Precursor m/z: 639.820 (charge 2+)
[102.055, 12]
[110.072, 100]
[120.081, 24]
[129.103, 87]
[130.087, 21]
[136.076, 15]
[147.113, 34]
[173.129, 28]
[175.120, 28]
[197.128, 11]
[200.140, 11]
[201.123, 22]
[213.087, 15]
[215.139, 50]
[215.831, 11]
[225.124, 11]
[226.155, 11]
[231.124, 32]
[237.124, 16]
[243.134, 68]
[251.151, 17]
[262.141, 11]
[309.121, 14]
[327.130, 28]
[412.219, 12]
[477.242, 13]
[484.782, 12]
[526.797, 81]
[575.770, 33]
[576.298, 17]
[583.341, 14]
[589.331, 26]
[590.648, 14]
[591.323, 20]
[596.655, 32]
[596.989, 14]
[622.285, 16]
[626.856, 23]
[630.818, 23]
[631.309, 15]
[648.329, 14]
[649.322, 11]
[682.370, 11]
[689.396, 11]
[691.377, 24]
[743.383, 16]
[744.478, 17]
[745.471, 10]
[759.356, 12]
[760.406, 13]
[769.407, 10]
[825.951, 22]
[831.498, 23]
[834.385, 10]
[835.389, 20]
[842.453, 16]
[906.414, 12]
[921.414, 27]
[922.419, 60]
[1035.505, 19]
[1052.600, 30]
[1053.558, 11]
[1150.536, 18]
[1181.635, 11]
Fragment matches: 147.113 is y1 +K | 262.141 is y2 +D | 622.285 is y5 +SLC(cam) | 759.356 is y6 +H | 906.414 is y7 +F | 1150.536 is y9 +PF | 575.770 is y9^2 | 226.155 is b2 +KP | 129.103 is y1-18 | 130.087 is y1-17 | 630.818 is parent-18^2 | 631.309 is parent-17^2 | 110.072 is immonium H | 120.081 is immonium F
Likeliest peptide: KPFFHSLC(cam)DK, strong
Mods: carbamidomethylation on C8 | Molecular formula: C59H87N15O15S | Calculated mass: 1277.6227 Da | Intensity explained: 28% | Cleavages seen: 7 of 9 | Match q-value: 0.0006 | Taxon: Mus musculus | Termini: one end was not made by the enzyme | Order not fixed by the main ion series: S6-C8

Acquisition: The specimen is from Mus musculus. The protein sample was treated with trypsin for digestion. Instrument and fragmentation method: Q Exactive HF-X, HCD.